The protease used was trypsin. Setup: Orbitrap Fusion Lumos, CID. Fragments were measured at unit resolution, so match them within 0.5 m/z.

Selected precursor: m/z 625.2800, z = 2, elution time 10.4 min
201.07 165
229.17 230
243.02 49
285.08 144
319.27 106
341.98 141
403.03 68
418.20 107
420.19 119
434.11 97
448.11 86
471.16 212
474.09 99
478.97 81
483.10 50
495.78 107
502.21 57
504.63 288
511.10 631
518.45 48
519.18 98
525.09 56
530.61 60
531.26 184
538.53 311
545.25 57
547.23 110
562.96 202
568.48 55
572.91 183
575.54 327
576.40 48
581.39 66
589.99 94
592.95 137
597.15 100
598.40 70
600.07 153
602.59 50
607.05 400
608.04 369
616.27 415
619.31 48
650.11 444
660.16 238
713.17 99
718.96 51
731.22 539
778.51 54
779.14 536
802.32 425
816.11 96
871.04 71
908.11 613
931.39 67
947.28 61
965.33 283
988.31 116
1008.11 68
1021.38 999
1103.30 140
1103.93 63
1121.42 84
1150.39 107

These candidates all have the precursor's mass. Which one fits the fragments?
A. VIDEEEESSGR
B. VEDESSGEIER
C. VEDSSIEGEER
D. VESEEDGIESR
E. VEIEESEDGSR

E

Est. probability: 99%
Peak labels:
319.27  y3
434.11  y4
562.96  y5
650.11  y6
779.14  y7
908.11  y8
1021.38  y9
511.10  y9^2
1150.39  y10
575.54  y10^2
229.17  b2
341.98  b3
471.16  b4
600.07  b5
816.11  b7
931.39  b8
988.31  b9
545.25  y5-18
502.21  y9-18^2
201.07  a2
616.27  precursor-18^2